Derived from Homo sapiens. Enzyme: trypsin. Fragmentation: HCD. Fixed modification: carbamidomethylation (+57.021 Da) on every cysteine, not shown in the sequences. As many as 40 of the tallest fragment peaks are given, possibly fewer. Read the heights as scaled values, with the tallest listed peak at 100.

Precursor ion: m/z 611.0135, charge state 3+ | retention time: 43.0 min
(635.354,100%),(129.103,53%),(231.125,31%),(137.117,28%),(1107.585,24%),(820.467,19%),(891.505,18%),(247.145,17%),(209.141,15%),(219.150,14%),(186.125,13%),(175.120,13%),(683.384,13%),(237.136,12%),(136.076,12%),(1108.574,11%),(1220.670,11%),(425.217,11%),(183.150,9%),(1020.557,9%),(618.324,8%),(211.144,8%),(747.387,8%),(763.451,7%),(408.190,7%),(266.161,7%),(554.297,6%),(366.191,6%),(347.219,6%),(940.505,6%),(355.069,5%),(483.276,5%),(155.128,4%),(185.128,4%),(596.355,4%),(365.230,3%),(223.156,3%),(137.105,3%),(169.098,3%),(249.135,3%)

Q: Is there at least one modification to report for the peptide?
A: Nope.

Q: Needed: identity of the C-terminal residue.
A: Arginine, R.

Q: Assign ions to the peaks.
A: y1 +R 175.120, y3 +YS 425.217, y5 +PI 635.354, y6 +K 763.451, y7 +G 820.467, y8 +A 891.505, y9 +E 1020.557, y10 +S 1107.585, y10 2+ 554.297, y11 +L 1220.670, b2 +KH 266.161, b3 +V 365.230, y3-NH3 408.190, y5-NH3 618.324, b2-NH3 249.135, b3-H2O 347.219, internal PI-CO 183.150, internal GK 186.125, internal HV-CO 209.141, internal PI 211.144, internal VF-CO 219.150, internal HV 237.136, internal VF 247.145, internal HVFV 483.276, Imm-Y 136.076

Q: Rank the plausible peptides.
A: KHVFVLSEAGKPIYSR [0.99]

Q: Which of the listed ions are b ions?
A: b2 and b3.

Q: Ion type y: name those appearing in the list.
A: y1, y3, y5, y6, y7, y8, y9, y10 and y11.

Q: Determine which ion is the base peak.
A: The annotation at m/z 635.354 is y5, which stands for the last 5 residues (PIYSR), charge 1+.

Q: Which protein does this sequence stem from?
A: Vacuolar fusion protein MON1 homolog B (MON1B, Q7L1V2), residues 110 to 125.